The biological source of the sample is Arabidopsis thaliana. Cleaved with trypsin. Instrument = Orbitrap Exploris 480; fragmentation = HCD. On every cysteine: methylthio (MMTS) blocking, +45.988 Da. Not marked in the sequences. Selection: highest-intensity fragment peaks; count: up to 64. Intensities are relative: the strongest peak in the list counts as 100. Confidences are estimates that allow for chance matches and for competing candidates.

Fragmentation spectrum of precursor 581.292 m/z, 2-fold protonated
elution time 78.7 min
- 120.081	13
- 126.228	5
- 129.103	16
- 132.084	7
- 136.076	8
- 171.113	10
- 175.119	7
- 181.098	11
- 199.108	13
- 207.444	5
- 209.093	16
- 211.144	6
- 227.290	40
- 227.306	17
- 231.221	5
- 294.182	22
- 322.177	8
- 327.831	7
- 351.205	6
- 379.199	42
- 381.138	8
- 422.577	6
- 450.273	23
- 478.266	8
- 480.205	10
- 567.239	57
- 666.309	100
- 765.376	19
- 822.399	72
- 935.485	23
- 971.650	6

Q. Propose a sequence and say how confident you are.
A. EPIGVVSVCGR
Posterior probability: 99%

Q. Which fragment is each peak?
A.
| m/z | ion |
|---|---|
| 666.309 | y6 |
| 822.399 | y8 |
| 567.239 | y5 |
| 379.199 | b4-H2O |
| 935.485 | y9 |
| 765.376 | y7 |
| 209.093 | b2-H2O |
| 199.108 | a2 |
| 480.205 | y4 |
| 171.113 | IG internal |
| 381.138 | y3 |
| 478.266 | b5-H2O |
| 322.177 | b3-H2O |
| 175.119 | y1 |
| 211.144 | PI internal |

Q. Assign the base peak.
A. m/z 666.309 is y6: the last 6 residues (VSVCGR), charge 1+.

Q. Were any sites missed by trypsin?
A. No site was missed.

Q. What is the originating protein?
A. Guanylate-binding family protein (GBPL3, F4KG14), residues 68 to 78; the same sequence is also encoded elsewhere (other genes: 3).